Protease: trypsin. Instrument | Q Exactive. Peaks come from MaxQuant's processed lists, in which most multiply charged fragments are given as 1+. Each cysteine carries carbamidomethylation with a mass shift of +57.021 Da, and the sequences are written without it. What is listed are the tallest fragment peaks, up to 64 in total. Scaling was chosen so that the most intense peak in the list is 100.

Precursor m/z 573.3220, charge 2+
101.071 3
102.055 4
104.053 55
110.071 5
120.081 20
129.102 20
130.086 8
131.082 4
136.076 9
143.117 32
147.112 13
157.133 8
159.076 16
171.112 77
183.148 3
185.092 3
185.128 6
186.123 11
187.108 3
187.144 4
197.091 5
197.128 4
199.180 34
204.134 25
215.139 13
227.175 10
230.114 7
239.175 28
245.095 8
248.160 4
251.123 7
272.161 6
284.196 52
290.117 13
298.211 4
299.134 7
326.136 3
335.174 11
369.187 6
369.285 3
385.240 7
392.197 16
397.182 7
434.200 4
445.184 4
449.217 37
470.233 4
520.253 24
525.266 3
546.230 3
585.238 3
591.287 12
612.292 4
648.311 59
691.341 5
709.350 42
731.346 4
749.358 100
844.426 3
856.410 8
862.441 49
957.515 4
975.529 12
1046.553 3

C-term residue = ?
Lysine, i.e. K.

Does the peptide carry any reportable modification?
Nope.

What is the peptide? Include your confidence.
VAIITGAAGGMGK - 0.99

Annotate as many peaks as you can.
Imm-M = 104.05 | y1-H2O = 129.10 | y1-NH3 = 130.09 | TG-CO internal = 131.08 | a2 = 143.12 | y1 = 147.11 | AI-CO internal = 157.13 | TG internal = 159.08 | b2 = 171.11 | AI internal = 185.13 | y2-H2O = 186.12 | y2-NH3 = 187.11 | IT-CO internal = 187.14 | IT-H2O internal = 197.13 | II-CO internal = 199.18 | y2 = 204.13 | IT internal = 215.14 | II internal = 227.18 | TGA internal = 230.11 | ITG internal = 272.16 | b3 = 284.20 | AII internal = 298.21 | y3 = 335.17 | IITG internal = 385.24 | y4 = 392.20 | y5 = 449.22 | y6 = 520.25 | y7 = 591.29 | y8 = 648.31 | y9-H2O = 731.35 | y9 = 749.36 | y10-H2O = 844.43 | y10 = 862.44 | y11-H2O = 957.52 | y11 = 975.53 | y12 = 1046.55